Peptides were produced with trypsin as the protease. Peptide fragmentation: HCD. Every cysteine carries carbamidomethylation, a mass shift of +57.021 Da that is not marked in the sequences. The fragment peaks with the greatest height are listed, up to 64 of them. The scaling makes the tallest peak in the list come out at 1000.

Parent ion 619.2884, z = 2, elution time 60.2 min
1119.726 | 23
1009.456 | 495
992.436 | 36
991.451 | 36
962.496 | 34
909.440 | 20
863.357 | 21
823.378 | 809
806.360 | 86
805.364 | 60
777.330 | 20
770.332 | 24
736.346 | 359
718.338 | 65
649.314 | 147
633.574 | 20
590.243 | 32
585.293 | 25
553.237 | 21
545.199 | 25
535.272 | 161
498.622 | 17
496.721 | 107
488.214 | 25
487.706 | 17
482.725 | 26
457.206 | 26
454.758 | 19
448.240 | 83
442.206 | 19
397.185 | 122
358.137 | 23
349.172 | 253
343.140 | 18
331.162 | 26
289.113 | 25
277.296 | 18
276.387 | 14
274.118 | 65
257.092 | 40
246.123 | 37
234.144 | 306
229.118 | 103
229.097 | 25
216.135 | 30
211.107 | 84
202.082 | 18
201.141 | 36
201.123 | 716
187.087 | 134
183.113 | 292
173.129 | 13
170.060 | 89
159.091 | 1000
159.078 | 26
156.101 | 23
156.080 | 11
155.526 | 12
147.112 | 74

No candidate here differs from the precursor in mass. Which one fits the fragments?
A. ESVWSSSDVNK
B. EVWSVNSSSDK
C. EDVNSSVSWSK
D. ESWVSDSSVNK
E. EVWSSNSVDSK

EVWSSNSVDSK, option E.

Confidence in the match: secure
Peak identities:
* 159.09 = imm W
* 823.38 = y8
* 201.12 = a2
* 1009.46 = y9
* 736.35 = y7
* 234.14 = y2
* 349.17 = y3
* 535.27 = y5
* 649.31 = y6
* 397.19 = b3-H2O
* 496.72 = y9-NH3^2
* 229.12 = b2
* 211.11 = b2-H2O
* 448.24 = y4
* 147.11 = y1
* 718.34 = y7-H2O
* 274.12 = internal WS
* 805.36 = y8-H2O
* 246.12 = internal WS-CO
* 991.45 = y9-H2O
* 992.44 = y9-NH3
* 216.14 = y2-H2O
* 331.16 = y3-H2O
* 289.11 = internal SSN
* 202.08 = internal SN